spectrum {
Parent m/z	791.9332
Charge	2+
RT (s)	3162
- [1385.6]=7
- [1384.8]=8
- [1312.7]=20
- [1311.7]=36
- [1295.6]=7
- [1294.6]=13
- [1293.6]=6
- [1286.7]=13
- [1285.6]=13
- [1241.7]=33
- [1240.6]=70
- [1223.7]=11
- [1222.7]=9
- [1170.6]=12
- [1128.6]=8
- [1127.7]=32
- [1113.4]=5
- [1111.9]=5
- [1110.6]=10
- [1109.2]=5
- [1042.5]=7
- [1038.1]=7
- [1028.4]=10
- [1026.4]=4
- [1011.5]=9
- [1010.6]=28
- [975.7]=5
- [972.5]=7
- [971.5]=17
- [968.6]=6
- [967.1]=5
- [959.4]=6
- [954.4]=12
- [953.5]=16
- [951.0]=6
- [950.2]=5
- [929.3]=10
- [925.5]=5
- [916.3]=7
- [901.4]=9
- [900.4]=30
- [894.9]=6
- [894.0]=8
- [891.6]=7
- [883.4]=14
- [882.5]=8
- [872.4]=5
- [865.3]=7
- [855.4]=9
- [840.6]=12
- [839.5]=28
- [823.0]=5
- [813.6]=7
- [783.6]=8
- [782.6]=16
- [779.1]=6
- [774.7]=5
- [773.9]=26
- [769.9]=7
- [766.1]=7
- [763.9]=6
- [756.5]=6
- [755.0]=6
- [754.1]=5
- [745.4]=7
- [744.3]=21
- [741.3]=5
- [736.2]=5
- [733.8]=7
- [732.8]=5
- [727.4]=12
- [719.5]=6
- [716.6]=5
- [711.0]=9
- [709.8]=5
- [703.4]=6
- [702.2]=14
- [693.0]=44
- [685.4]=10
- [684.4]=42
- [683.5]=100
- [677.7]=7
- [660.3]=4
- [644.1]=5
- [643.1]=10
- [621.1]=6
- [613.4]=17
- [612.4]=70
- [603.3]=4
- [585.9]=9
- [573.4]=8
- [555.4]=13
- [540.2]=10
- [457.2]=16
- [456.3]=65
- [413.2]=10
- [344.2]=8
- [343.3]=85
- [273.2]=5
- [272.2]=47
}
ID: VVVDC(+57.02)GNGVAGVIAPR
Probability: 0.99
Modified residues: carbamidomethylation on C5 | Chemical formula: C67H115N21O21S | Mass error: +14.0 ppm | Explained intensity: 73% | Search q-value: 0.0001 | Neutral mass: 1581.852 Da
What each peak is: y(2) (272.2), y(3) (343.3), y(4) (456.3), y(5) (555.4), y(6) (612.4), y(7) (683.5), y(8) (782.6), y(9) (839.5), y(11) (1010.6), y(12) (1170.6), y(12)^2+ (585.9), y(13) (1285.6), y(14) (1384.8), y(14)^2+ (693.0), b(4) (413.2), b(5) (573.4), b(7) (744.3), b(9) (900.4), b(10) (971.5), b(11) (1028.4), b(12) (1127.7), b(13) (1240.6), b(14) (1311.7), b(7)-NH3 (727.4), b(9)-NH3 (883.4), b(12)-NH3 (1110.6), b(13)-H2O (1222.7), b(13)-NH3 (1223.7), b(14)-H2O (1293.6), b(14)-NH3 (1294.6), y(10) or b(10)-H2O (953.5), y(4) iso1 (457.2), y(6) iso1 (613.4), y(7) iso1 (684.4), b(7) iso1 (745.4), y(8) iso1 (783.6), y(9) iso1 (840.6), b(9) iso1 (901.4), b(10) iso1 (972.5), y(11) iso1 (1011.5), b(12) iso1 (1128.6), b(13) iso1 (1241.7), b(14)-NH3 iso1 (1295.6), b(14) iso1 (1312.7), y(14) iso1 (1385.6)

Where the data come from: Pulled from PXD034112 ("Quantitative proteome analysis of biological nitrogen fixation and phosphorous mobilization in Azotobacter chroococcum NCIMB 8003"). The sample: organism: Azotobacter chroococcum; strain: NCIMB 8003; material: cells. The protein sample was treated with trypsin for digestion. Instrument and fragmentation method: Orbitrap Fusion, CID. Fragment masses are of low resolution, good to about 0.5 m/z.